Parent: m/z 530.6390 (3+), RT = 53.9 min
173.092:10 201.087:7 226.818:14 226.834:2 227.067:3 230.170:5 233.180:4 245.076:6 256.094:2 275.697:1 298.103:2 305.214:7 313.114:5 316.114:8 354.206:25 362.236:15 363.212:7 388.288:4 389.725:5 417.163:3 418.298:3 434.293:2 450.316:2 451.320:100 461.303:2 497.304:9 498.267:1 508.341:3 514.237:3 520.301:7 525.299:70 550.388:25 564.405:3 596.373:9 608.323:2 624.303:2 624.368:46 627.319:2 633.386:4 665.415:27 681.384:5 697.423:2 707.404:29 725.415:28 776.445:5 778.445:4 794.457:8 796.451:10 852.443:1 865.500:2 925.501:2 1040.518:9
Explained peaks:
  173.092 int. TA
  201.087 int. AE
  227.067 int. ED-H2O
  245.076 int. ED
  275.697 y2^2
  298.103 int. AED-H2O
  305.214 whole tag
  316.114 int. AED
  362.236 b1
  417.163 int. TAED
  434.293 y1-NH3
  451.320 y1
  497.304 a2
  525.299 b2
  550.388 y2
  596.373 a3
  624.368 b3
  665.415 y3
  697.423 a4
  707.404 b4-H2O
  725.415 b4
  776.445 y4-H2O
  778.445 b5-H2O
  794.457 y4
  796.451 b5
  865.500 y5
  925.501 b6
  1040.518 b7
Peptide call: [+304.2071]-GYVTAEDVK[+304.2071]
ID confidence: confident, 99%
Other contenders: none found
PTMs: a TMTpro tag on the N-terminus and a TMTpro tag on K9; Monoisotopic mass: 1588.8958 Da; Error: -0.4 ppm; Cleavages seen: 8 of 8; Protein: Putative Mg chelatase (Bd2797, Q6MJI0); Species: Bdellovibrio bacteriovorus; Residues the ladder does not order: none
Another precursor seems to contribute: [+304.2071]-DSTMIIISHDR [z=3] - y4 514.237, b3 608.323, y5 627.319, b5 852.443

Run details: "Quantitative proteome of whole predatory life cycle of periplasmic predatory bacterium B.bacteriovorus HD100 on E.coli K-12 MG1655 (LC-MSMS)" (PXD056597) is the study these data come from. The analysed material came from Bdellovibrio bacteriovorus HD100. Sample details: strain: HD100 and K-12 MG1655; material: cell pellet; genotype: wild type; medium: Ca/HEPES buffer. Digestion of the proteins employed trypsin. The mass spectrometer used for acquisition was Orbitrap Fusion Lumos.